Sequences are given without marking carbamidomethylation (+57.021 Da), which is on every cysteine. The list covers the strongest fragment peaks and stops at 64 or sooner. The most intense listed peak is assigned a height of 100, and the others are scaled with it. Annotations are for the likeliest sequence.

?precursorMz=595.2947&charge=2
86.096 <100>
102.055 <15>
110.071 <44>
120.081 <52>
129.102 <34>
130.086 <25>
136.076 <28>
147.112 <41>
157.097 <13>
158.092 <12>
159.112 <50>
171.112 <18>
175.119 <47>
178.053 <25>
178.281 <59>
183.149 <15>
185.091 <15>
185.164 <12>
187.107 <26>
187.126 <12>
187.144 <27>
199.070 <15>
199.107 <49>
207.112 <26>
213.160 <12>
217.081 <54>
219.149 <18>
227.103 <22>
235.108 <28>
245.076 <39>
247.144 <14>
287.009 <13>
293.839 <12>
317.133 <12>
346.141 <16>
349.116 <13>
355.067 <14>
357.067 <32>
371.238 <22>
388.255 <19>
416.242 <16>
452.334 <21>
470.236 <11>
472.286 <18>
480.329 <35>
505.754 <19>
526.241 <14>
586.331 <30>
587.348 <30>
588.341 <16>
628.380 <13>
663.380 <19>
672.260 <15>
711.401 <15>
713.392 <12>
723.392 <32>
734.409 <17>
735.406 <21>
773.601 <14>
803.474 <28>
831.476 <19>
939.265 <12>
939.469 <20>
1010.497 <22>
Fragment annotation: 147.112 y1 | 388.255 y4 | 587.348 y6 | 734.409 y7 | 831.476 y8 | 416.242 y8++ | 245.076 b2 | 129.102 y1-H2O | 130.086 y1-NH3 | 217.081 a2 | 86.096 imm. L/I | 102.055 imm. E | 120.081 imm. F
Candidate sequences:
1) DENPFAQGALK, very high, 99%
PTMs: none
Source protein: Gelsolin (GSN, P06396)
Organism: Homo sapiens
Observed mass: 1188.575 Da
Termini: one end was not made by the enzyme
Stretches of unproven order: D1-E2, A6-Q7, G8-L10

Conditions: Species: Homo sapiens. Sample conditions: material: conditioned medium; strain: follower subpopulation. Digestion of the proteins employed trypsin. Instrument and fragmentation method: Thermo Orbitrap Fusion Lumos Tribrid, HCD.